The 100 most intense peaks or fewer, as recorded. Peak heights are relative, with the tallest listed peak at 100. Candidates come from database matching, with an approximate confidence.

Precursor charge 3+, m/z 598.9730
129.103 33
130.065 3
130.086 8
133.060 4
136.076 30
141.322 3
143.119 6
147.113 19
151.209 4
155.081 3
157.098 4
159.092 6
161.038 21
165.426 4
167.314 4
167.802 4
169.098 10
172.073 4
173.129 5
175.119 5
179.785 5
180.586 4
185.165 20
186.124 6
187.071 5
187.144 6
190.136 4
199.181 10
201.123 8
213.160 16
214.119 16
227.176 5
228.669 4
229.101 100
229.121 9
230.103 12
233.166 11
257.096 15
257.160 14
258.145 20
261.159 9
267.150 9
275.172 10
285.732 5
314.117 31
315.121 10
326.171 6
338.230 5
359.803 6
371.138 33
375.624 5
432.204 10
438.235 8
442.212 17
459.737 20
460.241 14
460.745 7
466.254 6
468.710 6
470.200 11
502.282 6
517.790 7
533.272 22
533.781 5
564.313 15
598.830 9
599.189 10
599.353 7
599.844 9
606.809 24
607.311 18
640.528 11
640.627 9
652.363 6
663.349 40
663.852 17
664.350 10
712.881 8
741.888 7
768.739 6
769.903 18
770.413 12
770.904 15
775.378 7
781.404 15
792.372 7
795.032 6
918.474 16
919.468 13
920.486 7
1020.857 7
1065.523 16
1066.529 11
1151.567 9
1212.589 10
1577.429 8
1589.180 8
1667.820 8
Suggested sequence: C(pyrocam)IGGVIFFHETLYQK
Conf.: 75%
Could also be: none
Explained peaks:
ion	m/z
y1-H2O	129.103
y1-NH3	130.086
Imm-Y	136.076
y1	147.113
internal-GV	157.098
internal-VI-CO	185.165
internal-VI	213.160
internal-GGV	214.119
a2	229.101
a2 13C	230.103
internal-IF-CO	233.166
b2	257.096
y2-H2O	257.160
y2-NH3	258.145
internal-IF	261.159
y2	275.172
b3	314.117
b3 13C	315.121
b4	371.138
internal-FFH	432.204
y3	438.235
y7^2+	459.737
y7^2+ 13C	460.241
y7^2+ 13C2	460.745
y8^2+	533.272
y9^2+	606.809
y9^2+ 13C	607.311
y5	652.363
y10^2+	663.349
y10^2+ 13C	663.852
y10^2+ 13C2	664.350
y11^2+	712.881
y13^2+	769.903
y6	781.404
y7	918.474

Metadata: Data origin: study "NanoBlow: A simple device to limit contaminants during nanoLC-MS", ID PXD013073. Species of origin: Mus musculus. Recorded for this sample: material: brain tryptic digest; dose: 100 ng peptide injected. Enzymatic digestion was performed using trypsin. Which instrument and fragmentation? Q Exactive and HCD.